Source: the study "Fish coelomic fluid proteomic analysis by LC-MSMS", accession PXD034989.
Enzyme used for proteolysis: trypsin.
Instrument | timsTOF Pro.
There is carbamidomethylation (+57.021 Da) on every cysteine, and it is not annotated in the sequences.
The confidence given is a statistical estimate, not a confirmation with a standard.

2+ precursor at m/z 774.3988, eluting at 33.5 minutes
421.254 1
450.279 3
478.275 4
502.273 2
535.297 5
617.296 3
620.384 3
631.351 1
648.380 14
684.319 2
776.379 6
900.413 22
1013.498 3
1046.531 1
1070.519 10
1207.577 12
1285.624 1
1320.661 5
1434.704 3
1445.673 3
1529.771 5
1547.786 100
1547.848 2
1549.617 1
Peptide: INLHGLPADDQQAR, very high
PTMs: none | Molecular formula: C65H106N22O22 | Monoisotopic mass: 1546.7852 Da | Error: -1.4 ppm | Neutral mass: 1546.783 Da
Identified fragments:
502.273	y4
617.296	y5
900.413	y8
1013.498	y9
1070.519	y10
1207.577	y11
1320.661	y12
1434.704	y13
478.275	b4
535.297	b5
648.380	b6
1046.531	b10
631.351	b6-NH3
1285.624	b12-NH3
450.279	a4
620.384	a6
1547.786	precursor
421.254	int. LHGL